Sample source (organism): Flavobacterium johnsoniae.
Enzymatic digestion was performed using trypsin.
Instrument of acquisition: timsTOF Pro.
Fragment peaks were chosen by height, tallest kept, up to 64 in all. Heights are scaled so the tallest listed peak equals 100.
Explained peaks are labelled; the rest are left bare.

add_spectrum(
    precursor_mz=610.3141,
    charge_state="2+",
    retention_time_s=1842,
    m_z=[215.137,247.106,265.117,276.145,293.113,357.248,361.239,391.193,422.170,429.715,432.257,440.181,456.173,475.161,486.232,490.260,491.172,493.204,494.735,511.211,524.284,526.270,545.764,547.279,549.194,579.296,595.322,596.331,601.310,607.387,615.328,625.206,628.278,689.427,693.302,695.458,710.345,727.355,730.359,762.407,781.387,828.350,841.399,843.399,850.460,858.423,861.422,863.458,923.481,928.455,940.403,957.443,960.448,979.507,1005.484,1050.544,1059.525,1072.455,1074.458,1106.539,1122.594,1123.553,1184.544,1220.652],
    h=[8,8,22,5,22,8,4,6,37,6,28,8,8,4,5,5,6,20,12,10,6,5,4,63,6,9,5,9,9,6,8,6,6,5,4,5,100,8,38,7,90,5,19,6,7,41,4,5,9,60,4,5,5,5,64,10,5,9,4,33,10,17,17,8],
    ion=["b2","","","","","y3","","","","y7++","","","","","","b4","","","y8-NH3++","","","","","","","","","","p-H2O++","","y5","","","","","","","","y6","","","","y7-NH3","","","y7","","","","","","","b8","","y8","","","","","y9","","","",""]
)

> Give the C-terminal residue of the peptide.
The residue is lysine (K).

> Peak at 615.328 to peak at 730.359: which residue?
That is a gap of 115.031, so it matches aspartate (D) (residue mass 115.027).

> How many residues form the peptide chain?
Residues: 10.

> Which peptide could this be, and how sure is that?
LTFQDEEPIK
Probability: 99%
Other contenders: none

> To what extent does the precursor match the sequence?
theoretical_mz=610.3139; error=+0.4 ppm.

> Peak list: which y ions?
y3, y5, y6, y7, y8 and y9.